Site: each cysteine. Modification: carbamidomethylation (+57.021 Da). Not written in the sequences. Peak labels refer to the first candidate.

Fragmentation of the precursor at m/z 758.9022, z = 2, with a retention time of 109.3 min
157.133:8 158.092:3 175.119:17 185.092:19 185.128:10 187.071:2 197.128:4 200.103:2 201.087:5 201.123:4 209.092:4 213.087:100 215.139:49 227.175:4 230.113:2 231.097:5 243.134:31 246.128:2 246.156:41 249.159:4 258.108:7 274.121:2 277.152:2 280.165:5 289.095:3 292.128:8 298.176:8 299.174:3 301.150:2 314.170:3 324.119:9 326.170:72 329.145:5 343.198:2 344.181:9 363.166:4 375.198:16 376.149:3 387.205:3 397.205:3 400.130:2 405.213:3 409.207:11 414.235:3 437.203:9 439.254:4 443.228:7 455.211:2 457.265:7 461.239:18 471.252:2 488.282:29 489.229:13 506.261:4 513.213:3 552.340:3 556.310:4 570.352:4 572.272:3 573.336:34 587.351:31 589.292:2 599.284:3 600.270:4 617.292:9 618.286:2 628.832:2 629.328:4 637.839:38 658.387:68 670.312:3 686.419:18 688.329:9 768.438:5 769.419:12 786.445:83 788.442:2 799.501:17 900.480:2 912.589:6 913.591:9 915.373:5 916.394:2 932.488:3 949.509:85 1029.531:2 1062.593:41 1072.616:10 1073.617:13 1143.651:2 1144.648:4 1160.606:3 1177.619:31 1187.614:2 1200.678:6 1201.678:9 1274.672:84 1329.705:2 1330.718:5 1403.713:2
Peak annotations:
ion	m/z
y1	175.119
y2	246.156
y3	375.198
y4	488.282
y5	587.351
y6	658.387
y7	786.445
y8	949.509
y9	1062.593
y10	1177.619
y11	1274.672
y11 2+	637.839
y12	1403.713
b2	243.134
b4	455.211
b9	1029.531
y1-NH3	158.092
y4-NH3	471.252
y7-H2O	768.438
y7-NH3	769.419
y8-NH3	932.488
y11-H2O 2+	628.832
y11-NH3 2+	629.328
b4-H2O	437.203
a2	215.139
int. PD-CO	185.092
int. QA	200.103
int. EA	201.087
int. PD	213.087
int. LY-CO	249.159
int. LY	277.152
int. YQ	292.128
int. PDL	326.170
int. YQA	363.166
int. LYQ	405.213
int. PDLYQ	617.292
int. PDLYQA	688.329
Sequence: IEPDLYQAVLEAR, probability 99%
Molecular formula: C68H109N17O22
Precursor mass error: -2.3 ppm
Share of listed intensity explained: 72%
Bonds covered: 12 of 12
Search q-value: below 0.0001
Organism: Ruegeria pomeroyi
Probably co-isolated: IAEGACLLLPSLTR (2+, m/z 757.42): b2 185.128, b3 314.170, y5 573.336, y6 686.419, y7 799.501, y8 912.589, y9 1072.616, y10 1143.651, y11 1200.678

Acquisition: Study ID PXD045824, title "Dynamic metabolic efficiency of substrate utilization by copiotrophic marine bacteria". The study's record names Alteromonas macleodii and Ruegeria pomeroyi DSS-3. Conditions of this sample: strain: DSS-3; material: cells; medium: acetate. Digestion was done with trypsin. The measurements were made on Orbitrap Fusion.